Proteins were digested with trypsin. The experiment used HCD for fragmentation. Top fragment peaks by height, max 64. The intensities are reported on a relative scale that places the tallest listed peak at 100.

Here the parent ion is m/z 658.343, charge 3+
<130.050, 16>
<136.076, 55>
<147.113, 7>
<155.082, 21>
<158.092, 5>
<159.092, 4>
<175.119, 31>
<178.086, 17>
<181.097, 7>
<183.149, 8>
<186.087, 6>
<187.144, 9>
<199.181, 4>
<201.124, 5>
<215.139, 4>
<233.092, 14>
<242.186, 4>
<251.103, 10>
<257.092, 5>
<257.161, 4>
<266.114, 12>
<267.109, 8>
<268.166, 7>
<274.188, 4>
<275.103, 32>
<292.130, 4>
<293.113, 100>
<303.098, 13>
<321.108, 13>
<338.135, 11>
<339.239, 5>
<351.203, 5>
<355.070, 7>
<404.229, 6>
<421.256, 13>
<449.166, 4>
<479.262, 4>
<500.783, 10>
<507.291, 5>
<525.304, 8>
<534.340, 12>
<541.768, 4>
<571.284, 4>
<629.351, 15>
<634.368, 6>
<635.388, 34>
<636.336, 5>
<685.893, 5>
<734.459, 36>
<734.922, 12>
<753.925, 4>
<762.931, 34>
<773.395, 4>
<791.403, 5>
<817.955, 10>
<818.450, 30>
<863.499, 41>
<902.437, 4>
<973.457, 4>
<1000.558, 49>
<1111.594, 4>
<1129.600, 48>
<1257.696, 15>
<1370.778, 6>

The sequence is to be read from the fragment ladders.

Precursor m/z = 658.343, charge = 3+, neutral mass = 1972.007 Da.

y series (read from the C-terminus; start 19.018, water plus a proton):
y1 175.119: +156.101 = R
y2 274.188: +99.069 = V
y3 421.256: +147.068 = F
y4 534.340: +113.084 = L/I
y5 635.388: +101.048 = T
y6 734.459: +99.071 = V
y7 863.499: +129.040 = E
y8 1000.558: +137.059 = H
y9 1129.600: +129.042 = E
y10 1257.696: +128.096 = K
y11 1370.778: +113.082 = L/I
From the end of the y ladder to the whole peptide (MH+): 602.24 = an open gap

For the b series, read from the N-terminus and start from a proton (1.007):
b(n) 321.108: +320.101 = an open gap
b(n) 449.166: +128.058 = Q
b(n) 973.457: +524.291 = an open gap

The complement of y 1370.778 lies 154.08 from b 449.166: a gap, perhaps G + P

Combined: [320.101 Da]Q[154.08 Da]LKEHEVTLFVR. These steps give only the mass of each gap. Read L as L or I.

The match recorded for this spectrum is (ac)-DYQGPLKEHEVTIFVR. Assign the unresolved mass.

- (ac)-DY: calculated 320.101, observed 320.101
- GP: calculated 154.074, observed 154.08
The whole peptide comes to 1972.005 Da, against 1972.007 measured.

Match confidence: secure
Fragment matches: 293.113 is a_2+, 136.076 is imm Y, 1000.558 is y_8+, 1129.600 is y_9+, 863.499 is y_7+, 734.459 is y_6+, 762.931 is y_13++, 635.388 is y_5+, 175.119 is y_1+, 818.450 is y_14-NH3++, 155.082 is int(GP), 130.050 is a_1+, 629.351 is y_10++, 1257.696 is y_10+, 421.256 is y_3+, 303.098 is b_2-H2O+, 321.108 is b_2+, 534.340 is y_4+, 500.783 is y_8++, 817.955 is y_14-H2O++, 187.144 is int(TI-CO), 267.109 is int(EH), 268.166 is int(GPL), 404.229 is y_3-NH3+, 1370.778 is y_11+, 186.087 is int(QG), 339.239 is int(PLK), 158.092 is y_1-NH3+, 201.124 is int(VT), 685.893 is y_11++, 242.186 is int(LK), 257.161 is y_2-NH3+, 215.139 is int(TI), 753.925 is y_13-H2O++, 1111.594 is y_9-H2O+, 973.457 is b_8+, 449.166 is b_3+, 292.130 is int(YQ), 274.188 is y_2+